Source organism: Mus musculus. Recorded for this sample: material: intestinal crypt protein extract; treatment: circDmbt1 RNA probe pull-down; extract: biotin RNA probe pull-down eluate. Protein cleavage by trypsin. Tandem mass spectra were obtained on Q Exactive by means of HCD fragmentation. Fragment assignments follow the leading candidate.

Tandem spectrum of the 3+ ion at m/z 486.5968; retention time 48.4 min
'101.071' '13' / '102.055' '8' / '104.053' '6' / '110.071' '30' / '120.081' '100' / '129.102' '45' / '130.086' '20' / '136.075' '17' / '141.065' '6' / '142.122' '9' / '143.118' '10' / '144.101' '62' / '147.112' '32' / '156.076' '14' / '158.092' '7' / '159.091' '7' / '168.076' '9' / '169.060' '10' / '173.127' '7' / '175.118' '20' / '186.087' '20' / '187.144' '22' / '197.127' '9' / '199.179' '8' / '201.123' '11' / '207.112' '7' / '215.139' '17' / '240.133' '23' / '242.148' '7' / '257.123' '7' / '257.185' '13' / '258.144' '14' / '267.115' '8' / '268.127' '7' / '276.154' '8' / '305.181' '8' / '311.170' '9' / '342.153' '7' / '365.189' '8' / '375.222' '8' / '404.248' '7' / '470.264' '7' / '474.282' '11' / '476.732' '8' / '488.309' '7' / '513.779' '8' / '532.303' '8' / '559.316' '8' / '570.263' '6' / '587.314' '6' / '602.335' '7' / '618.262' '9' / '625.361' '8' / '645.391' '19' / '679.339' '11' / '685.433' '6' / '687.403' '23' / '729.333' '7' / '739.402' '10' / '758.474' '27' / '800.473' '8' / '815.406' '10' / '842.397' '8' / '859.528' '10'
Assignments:
- y1, 147.112
- y2, 276.154
- y3, 375.222
- y4, 488.309
- y5, 625.361
- y6, 739.402
- y8^2, 470.264
- y9^2, 513.779
- y10^2, 587.314
- b2, 186.087
- y1-H2O, 129.102
- y1-NH3, 130.086
- y2-H2O, 258.144
- b2-H2O, 168.076
- b2-NH3, 169.060
- b3-NH3, 268.127
- b8-H2O, 815.406
- b9-H2O^2, 476.732
- a1, 101.071
- a2, 158.092
- int. LNH, 365.189
- E immonium, 102.055
- H immonium, 110.071
- F immonium, 120.081
Peptide: QGVFSSLNHIVEK, probability 99%
PTMs: none; Formula: C65H104N18O20; Monoisotopic mass: 1456.7674 Da; Mass error: +0.8 ppm; Explained intensity: 45%; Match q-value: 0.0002; Protein: Integrator complex subunit 3 (Ints3, Q7TPD0); Neutral mass: 1456.769 Da